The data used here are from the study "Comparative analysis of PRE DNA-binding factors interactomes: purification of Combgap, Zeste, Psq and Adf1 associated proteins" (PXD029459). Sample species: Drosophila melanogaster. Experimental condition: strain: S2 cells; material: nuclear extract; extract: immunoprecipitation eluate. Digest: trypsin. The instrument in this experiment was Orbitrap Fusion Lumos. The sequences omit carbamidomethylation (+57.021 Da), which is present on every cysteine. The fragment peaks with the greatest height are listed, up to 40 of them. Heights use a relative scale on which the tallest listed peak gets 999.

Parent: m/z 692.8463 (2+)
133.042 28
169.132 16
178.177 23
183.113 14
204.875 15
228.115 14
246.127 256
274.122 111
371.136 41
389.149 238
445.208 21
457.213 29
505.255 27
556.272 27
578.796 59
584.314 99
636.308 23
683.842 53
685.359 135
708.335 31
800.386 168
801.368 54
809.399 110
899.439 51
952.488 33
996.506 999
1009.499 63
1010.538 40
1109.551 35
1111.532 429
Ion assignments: 445.208 [b4-H2O], 505.255 [y9^2+], 578.796 [y10^2+], 636.308 [y11^2+], 683.842 [parent-H2O^2+], 708.335 [y6], 809.399 [y7], 1009.499 [y9], 1109.551 [b10]
Possible sequences:
1. LDFSITSHAHKE | 90%
PTMs: none
Share of listed intensity explained: 13%
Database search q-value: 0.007
Precursor neutral mass: 1383.678 Da